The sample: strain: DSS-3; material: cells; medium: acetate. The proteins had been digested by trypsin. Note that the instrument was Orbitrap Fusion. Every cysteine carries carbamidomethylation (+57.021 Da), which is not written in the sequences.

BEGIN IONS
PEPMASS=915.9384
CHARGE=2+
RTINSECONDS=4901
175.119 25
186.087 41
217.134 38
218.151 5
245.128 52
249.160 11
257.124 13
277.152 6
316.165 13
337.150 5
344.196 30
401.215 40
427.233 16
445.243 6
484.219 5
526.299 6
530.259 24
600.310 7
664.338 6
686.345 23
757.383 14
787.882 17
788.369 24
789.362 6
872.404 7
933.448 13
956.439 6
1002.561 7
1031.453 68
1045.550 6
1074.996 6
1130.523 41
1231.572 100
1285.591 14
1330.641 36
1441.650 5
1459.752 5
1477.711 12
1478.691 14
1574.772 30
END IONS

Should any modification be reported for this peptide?
Modifications to report: none.

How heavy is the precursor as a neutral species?
1829.862 Da, where the mass equals 2 times (m/z − 1.00728).

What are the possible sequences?
1) ANAPFVTVNCAGVEPER: very likely, 90%

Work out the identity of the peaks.
| m/z | ion |
|---|---|
| 175.119 | y1 |
| 186.087 | b2 |
| 217.134 | int(PF-CO) |
| 245.128 | int(PF) |
| 257.124 | b3 |
| 316.165 | int(APF) |
| 337.150 | b4-NH3 |
| 344.196 | int(PFV) |
| 401.215 | y3 |
| 445.243 | int(PFVT) |
| 484.219 | b5-NH3 |
| 530.259 | y4 |
| 600.310 | b6 |
| 686.345 | y6 |
| 757.383 | y7 |
| 787.882 | y14²⁺ |
| 1031.453 | y9 |
| 1130.523 | y10 |
| 1231.572 | y11 |
| 1330.641 | y12 |
| 1477.711 | y13 |
| 1574.772 | y14 |

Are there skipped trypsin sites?
Missed cleavages: none.

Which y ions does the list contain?
y1, y3, y4, y6, y7, y9, y10, y11, y12, y13 and y14.